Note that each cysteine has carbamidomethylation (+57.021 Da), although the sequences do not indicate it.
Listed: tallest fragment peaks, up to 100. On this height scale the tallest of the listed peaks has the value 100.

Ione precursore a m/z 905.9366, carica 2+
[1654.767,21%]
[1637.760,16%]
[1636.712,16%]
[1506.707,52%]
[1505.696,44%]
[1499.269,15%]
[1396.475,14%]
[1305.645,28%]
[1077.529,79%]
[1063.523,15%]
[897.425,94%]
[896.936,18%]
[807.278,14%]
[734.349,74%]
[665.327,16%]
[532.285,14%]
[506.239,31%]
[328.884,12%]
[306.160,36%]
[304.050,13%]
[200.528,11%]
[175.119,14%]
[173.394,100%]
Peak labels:
| m/z | ion |
|---|---|
| 175.119 | y1 |
| 306.160 | y2 |
| 506.239 | y4 |
| 1077.529 | y9 |
| 1654.767 | y14 |
| 532.285 | b4 |
| 734.349 | b6 |
| 1305.645 | b11 |
| 1505.696 | b13 |
| 1637.760 | y14-NH3 |
| 896.936 | prec-H2O++ |
| 897.425 | prec-NH3++ |
| 1506.707 | b13 isotope |
Candidate sequences:
- RFEVSDLSEIEAEMR (high, 99%)
Mods: none | Formula: C76H123N21O28S | Theoretical neutral mass: 1809.8567 Da | Matched intensity: 70% | Backbone bonds with an ion: 6 of 14 | Source protein: Threonine--tRNA ligase (thrZ, A0A0D8FXE8) | Location: 108-122 | Organism: Ferrimicrobium acidiphilum | Residues whose order the peaks leave open: F2-V4, S5-D6, L7-E11, A12-E13

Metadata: Source species: Ferrimicrobium acidiphilum DSM 19497. Protein digestion was performed with trypsin. Note that the data were acquired on Orbitrap Fusion with HCD fragmentation.